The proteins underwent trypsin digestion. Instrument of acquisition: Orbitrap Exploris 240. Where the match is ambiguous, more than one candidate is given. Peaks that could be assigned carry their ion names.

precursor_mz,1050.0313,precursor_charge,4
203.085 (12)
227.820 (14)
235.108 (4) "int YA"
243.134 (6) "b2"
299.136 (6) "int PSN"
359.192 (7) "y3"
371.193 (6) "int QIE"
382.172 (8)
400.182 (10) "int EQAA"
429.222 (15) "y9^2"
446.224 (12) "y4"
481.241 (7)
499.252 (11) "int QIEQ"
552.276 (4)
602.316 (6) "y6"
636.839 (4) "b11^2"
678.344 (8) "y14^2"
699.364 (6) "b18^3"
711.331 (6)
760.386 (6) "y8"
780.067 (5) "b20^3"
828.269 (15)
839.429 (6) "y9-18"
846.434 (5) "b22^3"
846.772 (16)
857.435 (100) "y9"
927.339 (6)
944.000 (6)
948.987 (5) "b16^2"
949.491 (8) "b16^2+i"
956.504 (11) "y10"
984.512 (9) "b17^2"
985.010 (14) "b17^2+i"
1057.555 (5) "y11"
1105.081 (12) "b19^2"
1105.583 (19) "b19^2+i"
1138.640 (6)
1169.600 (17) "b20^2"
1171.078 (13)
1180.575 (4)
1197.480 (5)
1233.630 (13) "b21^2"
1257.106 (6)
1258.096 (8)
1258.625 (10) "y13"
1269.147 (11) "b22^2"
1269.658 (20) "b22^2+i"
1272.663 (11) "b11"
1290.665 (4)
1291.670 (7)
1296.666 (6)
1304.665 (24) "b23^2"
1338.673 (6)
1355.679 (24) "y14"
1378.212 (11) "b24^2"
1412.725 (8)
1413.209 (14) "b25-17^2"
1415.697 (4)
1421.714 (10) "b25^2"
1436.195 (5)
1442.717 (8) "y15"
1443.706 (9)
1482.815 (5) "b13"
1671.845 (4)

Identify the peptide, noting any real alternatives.
IEVGRFTLNQNPINHYAQIEQAAFSPSNTVPGTGVSPDK
Assignment confidence: 0.99